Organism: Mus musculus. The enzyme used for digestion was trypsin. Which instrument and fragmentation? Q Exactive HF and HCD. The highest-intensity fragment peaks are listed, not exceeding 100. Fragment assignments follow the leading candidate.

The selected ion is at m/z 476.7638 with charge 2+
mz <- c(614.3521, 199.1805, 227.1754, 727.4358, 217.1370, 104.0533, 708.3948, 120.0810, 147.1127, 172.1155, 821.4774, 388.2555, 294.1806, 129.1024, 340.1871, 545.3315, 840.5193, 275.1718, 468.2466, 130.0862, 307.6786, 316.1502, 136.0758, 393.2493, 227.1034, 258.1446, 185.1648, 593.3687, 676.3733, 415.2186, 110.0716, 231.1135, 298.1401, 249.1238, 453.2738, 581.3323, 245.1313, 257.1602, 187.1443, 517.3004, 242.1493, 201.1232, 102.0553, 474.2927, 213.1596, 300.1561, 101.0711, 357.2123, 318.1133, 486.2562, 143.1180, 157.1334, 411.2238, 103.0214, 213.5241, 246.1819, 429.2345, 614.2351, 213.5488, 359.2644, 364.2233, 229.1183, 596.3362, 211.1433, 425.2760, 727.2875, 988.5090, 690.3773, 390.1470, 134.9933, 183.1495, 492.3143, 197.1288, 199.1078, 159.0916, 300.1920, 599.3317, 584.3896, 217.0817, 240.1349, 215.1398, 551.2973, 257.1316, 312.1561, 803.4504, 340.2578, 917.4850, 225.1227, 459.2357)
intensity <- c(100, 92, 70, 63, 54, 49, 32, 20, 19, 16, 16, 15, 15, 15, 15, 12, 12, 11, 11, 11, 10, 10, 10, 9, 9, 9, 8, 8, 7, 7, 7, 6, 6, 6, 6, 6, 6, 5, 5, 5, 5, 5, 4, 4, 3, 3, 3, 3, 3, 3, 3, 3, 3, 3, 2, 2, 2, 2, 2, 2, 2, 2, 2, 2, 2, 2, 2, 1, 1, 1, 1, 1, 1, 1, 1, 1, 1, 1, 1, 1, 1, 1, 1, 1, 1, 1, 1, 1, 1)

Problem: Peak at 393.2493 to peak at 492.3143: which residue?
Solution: Observed difference: 99.0650. Matching residue: valine (V). Residue mass: 99.0684.

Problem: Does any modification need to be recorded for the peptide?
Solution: No modification to report.

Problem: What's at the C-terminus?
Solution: Lysine (K).

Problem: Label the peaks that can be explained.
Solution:
104.0533  imm(M)
120.0810  imm(F)
129.1024  y1-H2O
130.0862  y1-NH3
147.1127  y1
217.1370  a2
245.1313  b2
294.1806  y2
298.1401  internal DTV-H2O
300.1920  internal TVV
316.1502  internal DTV
393.2493  y3
415.2186  internal DTVV
429.2345  internal LDTV
468.2466  prec-NH3++
492.3143  y4
593.3687  y5
690.3773  y6-H2O
708.3948  y6
821.4774  y7

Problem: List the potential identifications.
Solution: MLDTVVFK
Match probability: 99%

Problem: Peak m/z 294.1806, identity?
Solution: That's y2 at m/z 294.1806, in other words the last 2 residues (FK), charge 1+.

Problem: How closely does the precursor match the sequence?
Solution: That is an error of +3.3 ppm, since the calculated m/z is 476.7622.

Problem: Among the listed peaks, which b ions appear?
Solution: b2.